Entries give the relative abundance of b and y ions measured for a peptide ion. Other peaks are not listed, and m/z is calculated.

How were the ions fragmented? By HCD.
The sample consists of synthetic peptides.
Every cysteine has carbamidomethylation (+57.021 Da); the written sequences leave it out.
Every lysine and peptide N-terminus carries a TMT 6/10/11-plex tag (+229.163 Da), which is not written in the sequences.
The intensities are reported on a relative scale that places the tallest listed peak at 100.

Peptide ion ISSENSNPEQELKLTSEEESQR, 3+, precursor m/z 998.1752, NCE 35
peak 175.119 I=46 y1
peak 303.178 I=8 y2
peak 343.254 I=62 b1
peak 390.210 I=46 y3
peak 430.286 I=23 b2
peak 517.318 I=15 b3
peak 519.252 I=31 y4
peak 646.361 I=38 b4
peak 648.295 I=31 y5
peak 718.383 I=15 y10++
peak 760.404 I=31 b5
peak 774.925 I=23 y11++
peak 777.337 I=8 y6
peak 839.446 I=8 y12++
peak 847.436 I=31 b6
peak 864.369 I=31 y7
peak 903.476 I=23 y13++
peak 958.012 I=46 b13++
peak 961.479 I=100 b7
peak 965.417 I=54 y8
peak 1014.554 I=15 b14++
peak 1016.523 I=46 y15++
peak 1065.078 I=15 b15++
peak 1078.501 I=54 y9
peak 1117.061 I=8 y17++
peak 1173.115 I=8 b17++
peak 1174.082 I=15 y18++
peak 1187.574 I=23 b9
peak 1237.637 I=15 b18++
peak 1282.120 I=8 y20++
peak 1315.633 I=8 b10
peak 1325.636 I=31 y21++
peak 1409.703 I=31 b21++
peak 1435.759 I=23 y10
peak 1444.675 I=8 b11
peak 1548.843 I=15 y11

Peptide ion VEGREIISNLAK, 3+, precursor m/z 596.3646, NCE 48
peak 329.239 I=54 b1
peak 336.206 I=52 b4++
peak 376.276 I=100 y1
peak 400.727 I=31 b5++
peak 447.313 I=93 y2
peak 457.269 I=16 b6++
peak 458.281 I=57 b2
peak 513.811 I=6 b7++
peak 515.303 I=22 b3
peak 557.327 I=11 b8++
peak 560.397 I=27 y3
peak 614.348 I=43 b9++
peak 665.406 I=11 y10++
peak 670.890 I=4 b10++
peak 671.404 I=12 b4
peak 674.440 I=12 y4
peak 761.472 I=35 y5
peak 800.446 I=9 b5
peak 874.556 I=10 y6
peak 913.530 I=4 b6
peak 1227.689 I=11 b9
peak 1458.848 I=3 y11

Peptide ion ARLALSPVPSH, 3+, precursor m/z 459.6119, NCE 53
peak 156.077 I=100 y1
peak 229.158 I=32 b2++
peak 243.109 I=16 y2
peak 285.700 I=7 b3++
peak 301.207 I=11 b1
peak 321.218 I=20 b4++
peak 340.162 I=4 y3
peak 377.760 I=8 b5++
peak 421.276 I=10 b6++
peak 457.308 I=11 b2
peak 469.803 I=2 b7++
peak 570.393 I=9 b3
peak 641.430 I=18 b4
peak 754.514 I=6 b5
peak 841.546 I=4 b6

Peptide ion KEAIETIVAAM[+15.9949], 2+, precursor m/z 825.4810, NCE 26
peak 166.053 I=11 y1
peak 237.090 I=13 y2
peak 308.127 I=12 y3
peak 407.196 I=7 y4
peak 515.321 I=4 b5++
peak 565.845 I=18 b6++
peak 622.387 I=51 b7++
peak 671.921 I=90 b8++
peak 707.440 I=100 b9++
peak 716.471 I=1 b2
peak 742.958 I=56 b10++
peak 900.592 I=2 b4
peak 1029.635 I=2 b5
peak 1130.682 I=3 b6
peak 1243.766 I=8 b7
peak 1342.835 I=12 b8
peak 1413.872 I=7 b9
peak 1484.909 I=2 b10

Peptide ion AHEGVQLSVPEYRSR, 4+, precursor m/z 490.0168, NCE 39
peak 175.119 I=10 y1
peak 219.637 I=31 b2++
peak 262.151 I=6 y2
peak 284.158 I=41 b3++
peak 291.161 I=42 y4++
peak 301.207 I=31 b1
peak 312.669 I=100 b4++
peak 362.203 I=12 b5++
peak 404.209 I=72 y6++
peak 418.252 I=2 y3
peak 426.232 I=19 b6++
peak 438.266 I=63 b2
peak 453.743 I=14 y7++
peak 482.774 I=2 b7++
peak 497.259 I=38 y8++
peak 526.290 I=2 b8++
peak 553.801 I=40 y9++
peak 567.309 I=14 b3
peak 581.315 I=6 y4
peak 617.831 I=25 y10++
peak 624.330 I=33 b4
peak 667.365 I=4 y11++
peak 695.875 I=7 y12++
peak 710.358 I=2 y5
peak 723.399 I=14 b5
peak 760.397 I=2 y13++
peak 807.411 I=20 y6
peak 851.457 I=2 b6
peak 906.479 I=1 y7
peak 993.511 I=4 y8

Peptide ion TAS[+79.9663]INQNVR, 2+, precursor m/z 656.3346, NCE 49
peak 175.119 I=100 y1
peak 274.187 I=19 y2
peak 331.218 I=48 b1
peak 372.212 I=6 y6++
peak 388.230 I=12 y3
peak 402.255 I=35 b2
peak 516.289 I=10 y4
peak 630.332 I=10 y5
peak 743.416 I=8 y6
peak 796.380 I=3 b5

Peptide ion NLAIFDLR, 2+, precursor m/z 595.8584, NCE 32
peak 175.119 I=10 y1
peak 288.203 I=100 y2
peak 344.213 I=8 b1
peak 457.297 I=6 b2
peak 528.334 I=11 b3
peak 641.418 I=12 b4
peak 734.420 I=3 y6
peak 788.487 I=3 b5
peak 847.504 I=2 y7
peak 903.514 I=66 b6
peak 1016.598 I=2 b7

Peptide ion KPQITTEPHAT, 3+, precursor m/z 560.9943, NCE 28
peak 191.103 I=4 y2
peak 294.218 I=6 b1++
peak 328.162 I=2 y3
peak 406.773 I=1 b3++
peak 425.214 I=15 y4
peak 463.315 I=4 b4++
peak 513.839 I=5 b5++
peak 547.777 I=2 y10++
peak 564.363 I=10 b6++
peak 587.428 I=4 b1
peak 628.884 I=100 b7++
peak 677.411 I=41 b8++
peak 745.940 I=9 b9++

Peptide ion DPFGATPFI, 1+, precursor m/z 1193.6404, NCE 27
peak 279.170 I=1 y2
peak 345.197 I=26 b1
peak 376.223 I=5 y3
peak 442.250 I=2 b2
peak 477.271 I=4 y4
peak 589.318 I=11 b3
peak 646.340 I=11 b4
peak 717.377 I=38 b5
peak 818.425 I=100 b6
peak 849.451 I=23 y8
peak 915.477 I=1 b7
peak 1062.546 I=13 b8

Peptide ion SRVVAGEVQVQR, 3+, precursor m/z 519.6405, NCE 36
peak 175.119 I=52 y1
peak 237.155 I=19 b2++
peak 286.690 I=4 b3++
peak 303.178 I=7 y2
peak 336.224 I=7 b4++
peak 371.742 I=4 b5++
peak 400.253 I=7 b6++
peak 402.246 I=15 y3
peak 464.774 I=56 b7++
peak 514.309 I=63 b8++
peak 530.305 I=33 y4
peak 578.338 I=100 b9++
peak 627.872 I=33 b10++
peak 629.373 I=26 y5
peak 691.901 I=19 b11++
peak 758.416 I=4 y6
peak 815.437 I=26 y7
peak 886.474 I=22 y8
peak 928.541 I=7 b7
peak 985.543 I=7 y9
peak 1027.610 I=4 b8
peak 1084.611 I=4 y10

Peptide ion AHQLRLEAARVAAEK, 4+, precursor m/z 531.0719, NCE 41
peak 219.637 I=4 b2++
peak 283.666 I=30 b3++
peak 301.207 I=17 b1
peak 376.276 I=100 y1
peak 418.259 I=17 b5++
peak 438.266 I=43 b2
peak 459.276 I=17 b10+++
peak 487.303 I=22 y7++
peak 492.298 I=4 b11+++
peak 505.318 I=39 y2
peak 515.977 I=17 b12+++
peak 522.822 I=39 y8++
peak 539.322 I=26 b7++
peak 566.325 I=17 b3
peak 574.841 I=13 b8++
peak 576.355 I=48 y3
peak 587.343 I=30 y9++
peak 607.693 I=13 y14+++
peak 610.359 I=17 b9++
peak 643.885 I=43 y10++
peak 647.393 I=39 y4
peak 679.409 I=9 b4
peak 688.410 I=4 b10++
peak 746.461 I=17 y5

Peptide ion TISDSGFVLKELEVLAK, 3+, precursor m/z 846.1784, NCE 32
peak 376.276 I=50 y1
peak 560.397 I=50 y3
peak 646.361 I=50 b4
peak 753.950 I=50 b10++
peak 818.472 I=100 b11++
peak 875.014 I=50 b12++
peak 939.535 I=100 b13++
peak 946.087 I=50 y13++

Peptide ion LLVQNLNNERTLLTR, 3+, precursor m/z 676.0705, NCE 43
peak 175.119 I=91 y1
peak 276.167 I=17 y2
peak 343.254 I=72 b1
peak 380.245 I=11 y6++
peak 389.251 I=15 y3
peak 444.767 I=3 y7++
peak 456.338 I=100 b2
peak 501.788 I=3 y8++
peak 502.335 I=12 y4
peak 555.407 I=61 b3
peak 558.810 I=2 y9++
peak 603.382 I=19 y5
peak 615.352 I=2 y10++
peak 672.373 I=2 y11++
peak 683.465 I=28 b4
peak 712.415 I=3 b10++
peak 736.402 I=4 y12++
peak 759.484 I=1 y6
peak 762.938 I=4 b11++
peak 785.937 I=5 y13++
peak 797.508 I=20 b5
peak 819.480 I=3 b12++
peak 842.479 I=7 y14++
peak 876.022 I=1 b13++
peak 910.592 I=2 b6
peak 926.546 I=5 b14++
peak 1024.635 I=1 b7
peak 1267.721 I=2 b9

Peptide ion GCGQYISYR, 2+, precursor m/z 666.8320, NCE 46
peak 175.119 I=53 y1
peak 287.192 I=8 b1
peak 338.182 I=8 y2
peak 425.214 I=8 y3
peak 447.222 I=16 b2
peak 504.244 I=26 b3
peak 538.298 I=5 y4
peak 632.302 I=100 b4
peak 701.362 I=5 y5
peak 795.366 I=29 b5
peak 886.442 I=6 y7
peak 908.450 I=5 b6
peak 1158.545 I=4 b8